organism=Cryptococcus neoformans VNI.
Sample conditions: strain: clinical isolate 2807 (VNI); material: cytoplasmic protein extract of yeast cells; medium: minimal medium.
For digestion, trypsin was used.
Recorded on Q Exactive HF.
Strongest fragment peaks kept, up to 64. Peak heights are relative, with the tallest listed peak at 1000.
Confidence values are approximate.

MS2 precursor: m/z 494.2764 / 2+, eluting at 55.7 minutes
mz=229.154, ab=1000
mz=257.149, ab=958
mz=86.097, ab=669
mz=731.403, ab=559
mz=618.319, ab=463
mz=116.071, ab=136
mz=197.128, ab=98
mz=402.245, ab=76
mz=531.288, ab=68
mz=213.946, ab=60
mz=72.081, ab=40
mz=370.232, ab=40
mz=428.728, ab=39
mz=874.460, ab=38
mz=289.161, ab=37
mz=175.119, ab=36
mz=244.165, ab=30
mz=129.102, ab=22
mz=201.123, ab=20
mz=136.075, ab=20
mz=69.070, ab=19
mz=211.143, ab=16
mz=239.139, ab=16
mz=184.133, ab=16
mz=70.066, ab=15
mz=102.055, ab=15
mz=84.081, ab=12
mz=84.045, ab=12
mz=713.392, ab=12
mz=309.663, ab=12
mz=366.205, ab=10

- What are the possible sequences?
  1. IE[Methyl]ISELNR (90%)

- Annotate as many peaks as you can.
  84.045 = immonium E-H2O | 86.097 = immonium L/I | 102.055 = immonium E | 175.119 = y1 | 201.123 = int(IS) | 229.154 = a2 | 239.139 = b2-H2O | 257.149 = b2 | 289.161 = y2 | 309.663 = y5(2+) | 366.205 = y6(2+) | 370.232 = b3 | 402.245 = y3 | 428.728 = y7-H2O(2+) | 531.288 = y4 | 618.319 = y5 | 713.392 = y6-H2O | 731.403 = y6 | 874.460 = y7